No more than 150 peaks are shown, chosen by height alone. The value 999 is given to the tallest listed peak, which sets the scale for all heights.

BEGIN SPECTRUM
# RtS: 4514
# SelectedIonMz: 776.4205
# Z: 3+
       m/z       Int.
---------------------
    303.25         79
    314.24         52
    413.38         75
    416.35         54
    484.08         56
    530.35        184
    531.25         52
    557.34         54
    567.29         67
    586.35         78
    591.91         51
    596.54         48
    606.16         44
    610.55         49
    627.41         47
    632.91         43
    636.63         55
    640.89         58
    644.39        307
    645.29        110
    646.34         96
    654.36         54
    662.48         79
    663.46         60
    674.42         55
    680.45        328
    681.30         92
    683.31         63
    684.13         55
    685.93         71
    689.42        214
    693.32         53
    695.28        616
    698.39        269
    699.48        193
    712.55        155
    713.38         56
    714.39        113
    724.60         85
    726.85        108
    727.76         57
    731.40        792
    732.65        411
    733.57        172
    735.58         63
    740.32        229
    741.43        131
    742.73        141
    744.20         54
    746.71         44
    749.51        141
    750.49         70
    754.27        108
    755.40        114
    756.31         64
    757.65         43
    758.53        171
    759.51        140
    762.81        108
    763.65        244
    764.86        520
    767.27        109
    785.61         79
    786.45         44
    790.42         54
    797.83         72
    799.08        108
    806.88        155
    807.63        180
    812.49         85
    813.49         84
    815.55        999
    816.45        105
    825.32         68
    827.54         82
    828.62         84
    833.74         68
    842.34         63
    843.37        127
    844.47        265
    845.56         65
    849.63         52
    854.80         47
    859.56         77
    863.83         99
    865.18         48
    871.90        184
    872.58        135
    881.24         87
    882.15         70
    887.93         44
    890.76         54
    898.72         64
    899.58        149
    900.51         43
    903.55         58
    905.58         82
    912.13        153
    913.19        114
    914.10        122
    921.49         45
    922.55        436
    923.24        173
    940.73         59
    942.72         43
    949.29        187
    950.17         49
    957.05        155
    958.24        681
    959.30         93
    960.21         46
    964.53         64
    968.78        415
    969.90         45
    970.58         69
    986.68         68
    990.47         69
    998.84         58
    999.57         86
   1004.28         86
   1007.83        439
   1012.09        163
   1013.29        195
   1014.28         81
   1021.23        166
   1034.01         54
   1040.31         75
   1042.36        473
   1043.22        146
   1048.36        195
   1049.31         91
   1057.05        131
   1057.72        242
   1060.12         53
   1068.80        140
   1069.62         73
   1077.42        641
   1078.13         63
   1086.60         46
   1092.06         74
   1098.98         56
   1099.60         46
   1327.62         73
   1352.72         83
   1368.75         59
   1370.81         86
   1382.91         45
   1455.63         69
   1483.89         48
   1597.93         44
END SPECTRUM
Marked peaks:
m/z 303.25: y2
m/z 314.24: b3
m/z 413.38: b4
m/z 416.35: y3
m/z 530.35: y4
m/z 531.25: y4 iso1
m/z 644.39: y5
m/z 645.29: y5 iso1
m/z 680.45: b7-H2O
m/z 681.30: b7-H2O iso1
m/z 685.93: b13++
m/z 698.39: b7
m/z 714.39: y6-NH3 or y12-H2O++
m/z 731.40: y6
m/z 742.73: b14++
m/z 785.61: b8
m/z 786.45: b8 iso1
m/z 799.08: b15++
m/z 815.55: y14++
m/z 844.47: y7
m/z 845.56: y7 iso1
m/z 871.90: y15++
m/z 899.58: b17++
m/z 922.55: y16++
m/z 958.24: y17++
m/z 1004.28: b19-H2O++
m/z 1007.83: y18++
m/z 1013.29: b19++
m/z 1057.05: y19++
m/z 1077.42: b20++
m/z 1086.60: y9
m/z 1352.72: b13-H2O
m/z 1370.81: b13
m/z 1483.89: b14
Candidates:
  TIVVATLSPETEELISNNLQR	0.99
Modifications: none
Molecular formula: C100H171N27O36
Calculated monoisotopic mass: 2326.2380 Da
Share of listed intensity explained: 38%
Backbone bonds with an ion: 16 of 20
From protein: Flagellar biosynthesis protein FlhA (flhA, Q18CZ8)
Position in protein: 583-603
Measured neutral mass: 2326.240 Da

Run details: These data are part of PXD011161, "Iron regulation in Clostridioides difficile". The sample was sourced from Clostridioides difficile 050-P50-2011. Conditions of this sample: material: cells (cytoplasmic proteome); genotype: wild type; treatment: high iron; dose: 15 µM iron; time: exponential growth phase; medium: Clostridium difficile minimal medium (CDMM). The sample was digested using trypsin. Tandem mass spectra were obtained on LTQ Orbitrap Elite by means of CID fragmentation. MS2 resolution: low (0.5 m/z tolerance).